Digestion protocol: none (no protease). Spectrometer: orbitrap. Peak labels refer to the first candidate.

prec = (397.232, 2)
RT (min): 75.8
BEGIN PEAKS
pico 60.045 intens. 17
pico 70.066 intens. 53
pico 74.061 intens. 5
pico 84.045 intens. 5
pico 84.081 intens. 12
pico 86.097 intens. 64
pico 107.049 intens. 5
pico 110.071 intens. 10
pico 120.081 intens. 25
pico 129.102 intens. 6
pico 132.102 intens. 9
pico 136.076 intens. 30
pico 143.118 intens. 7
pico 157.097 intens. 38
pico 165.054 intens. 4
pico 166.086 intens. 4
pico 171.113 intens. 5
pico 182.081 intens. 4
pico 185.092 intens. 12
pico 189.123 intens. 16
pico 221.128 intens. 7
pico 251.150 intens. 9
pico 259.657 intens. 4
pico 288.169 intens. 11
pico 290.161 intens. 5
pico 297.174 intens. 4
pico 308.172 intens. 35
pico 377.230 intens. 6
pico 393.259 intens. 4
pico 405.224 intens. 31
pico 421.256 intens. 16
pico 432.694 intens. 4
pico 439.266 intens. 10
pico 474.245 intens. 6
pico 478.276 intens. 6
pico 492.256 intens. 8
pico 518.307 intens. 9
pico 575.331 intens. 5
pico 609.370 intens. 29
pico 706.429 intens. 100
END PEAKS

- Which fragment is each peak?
  y1 +L (132.102); y2 +G (189.123); y4 +HI (439.266); y6 +GL (609.370); y7 +P (706.429); b2 +SP (185.092); b5 +GLH (492.256); y2-H2O (171.113); y4-H2O (421.256); b5-H2O (474.245); a1 (60.045); a2 (157.097); internal LH (251.150); internal GLH (308.172); internal PGLH (405.224); internal PGLHI (518.307); internal PGLHIG (575.331); imm(P) (70.066); imm(L/I) (86.097); imm(H) (110.071)

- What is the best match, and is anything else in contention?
  SPGLHIGL (prob. 99%)

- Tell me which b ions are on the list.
  b2 and b5.

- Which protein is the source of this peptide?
  Cholinephosphotransferase 1 (CHPT1, Q8WUD6), residues 266 to 273.

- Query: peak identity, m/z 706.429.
  The ion y7 gives the peak at m/z 706.429; it corresponds to the last 7 residues (PGLHIGL), charge 1+.

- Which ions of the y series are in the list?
  y1, y2, y4, y6 and y7.